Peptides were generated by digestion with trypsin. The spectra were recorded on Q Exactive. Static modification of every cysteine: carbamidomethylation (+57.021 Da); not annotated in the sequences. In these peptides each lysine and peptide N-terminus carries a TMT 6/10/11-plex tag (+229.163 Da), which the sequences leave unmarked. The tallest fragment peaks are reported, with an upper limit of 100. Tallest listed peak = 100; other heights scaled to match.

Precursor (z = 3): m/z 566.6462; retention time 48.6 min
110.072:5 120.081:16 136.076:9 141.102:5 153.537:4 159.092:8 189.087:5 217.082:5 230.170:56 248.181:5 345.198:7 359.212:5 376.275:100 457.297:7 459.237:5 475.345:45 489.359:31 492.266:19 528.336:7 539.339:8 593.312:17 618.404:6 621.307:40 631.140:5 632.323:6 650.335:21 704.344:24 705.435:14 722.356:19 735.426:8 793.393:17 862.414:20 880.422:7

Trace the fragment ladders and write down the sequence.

Neutral precursor mass: 1696.917 Da, from m/z 566.6462 at charge 3+.

y ions in order from the C-terminus, measured from water plus a proton (19.018):
y1 376.275: +357.257 = K(+229.16)
y2 489.359: +113.084 = L/I
y3 618.404: +129.045 = E
y4 705.435: +87.031 = S
From the end of the y ladder to the whole peptide (MH+): 992.49 = a stretch of undetermined residues

Starting from a proton (1.007), the b series reads from the N-terminus:
b1 345.198: +344.191 = D with the terminal +229.16
b2 492.266: +147.068 = F
b3 621.307: +129.041 = E
b4 722.356: +101.049 = T
b5 793.393: +71.037 = A
b6 880.422: +87.029 = S

The complement of y 705.435 lies 113.07 from b 880.422: L/I

Matched to DFETASLSEIK, 1696.929 Da calc. The masses do not tell L from I, so that choice is not read from the ladders.

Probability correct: 0.99
Fragment assignments: 376.275 y1, 230.170 tag ion, 621.307 b3, 489.359 y2, 704.344 b4-H2O, 862.414 b6-H2O, 492.266 b2, 722.356 b4, 593.312 a3, 793.393 b5, 120.081 immonium F, 705.435 y4, 880.422 b6, 345.198 b1, 618.404 y3, 189.087 int. SE-CO, 217.082 int. SE